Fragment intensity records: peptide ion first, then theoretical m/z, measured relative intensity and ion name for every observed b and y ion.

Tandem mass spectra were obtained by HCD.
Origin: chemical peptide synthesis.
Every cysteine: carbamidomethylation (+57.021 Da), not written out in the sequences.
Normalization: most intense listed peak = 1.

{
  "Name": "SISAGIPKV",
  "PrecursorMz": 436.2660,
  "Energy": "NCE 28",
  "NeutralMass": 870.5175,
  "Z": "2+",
  "mz_values": [118.086,201.123,246.181,288.155,343.234,416.214,456.318,513.340,584.377,671.409],
  "intensity_values": [0.03,0.32,0.05,0.06,1.00,0.02,0.03,0.17,0.11,0.96],
  "label": ["y1","b2","y2","b3","y3","b5","y4","y5","y6","y7"]
}

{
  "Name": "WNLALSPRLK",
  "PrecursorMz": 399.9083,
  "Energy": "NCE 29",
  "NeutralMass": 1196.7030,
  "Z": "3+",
  "mz_values": [147.113,257.179,260.197,300.695,301.130,357.237,392.756,414.214,416.298,449.298,485.251,506.319,513.351,600.383,713.467,784.504],
  "intensity_values": [0.08,0.15,0.04,0.18,0.11,0.11,0.17,0.04,0.02,0.09,0.02,0.05,0.89,1.00,0.60,0.66],
  "label": ["y1","y4²⁺","y2","y5²⁺","b2","y6²⁺","y7²⁺","b3","y3","y8²⁺","b4","y9²⁺","y4","y5","y6","y7"]
}

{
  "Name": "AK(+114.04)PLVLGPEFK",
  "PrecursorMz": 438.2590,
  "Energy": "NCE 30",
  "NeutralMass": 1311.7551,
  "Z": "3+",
  "mz_values": [147.113,260.642,289.153,294.181,312.197,314.182,345.695,423.224,500.297,520.277,524.319,577.298,623.388,690.382,736.472,789.451,902.535],
  "intensity_values": [0.10,0.22,0.09,0.38,0.01,0.19,0.06,0.07,0.01,0.46,0.51,1.00,0.60,0.65,0.02,0.10,0.03],
  "label": ["y1","y4²⁺","y5²⁺","y2","b5²⁺","b2","y6²⁺","y3","y9²⁺","y4","b4","y5","b5","y6","b6","y7","y8"]
}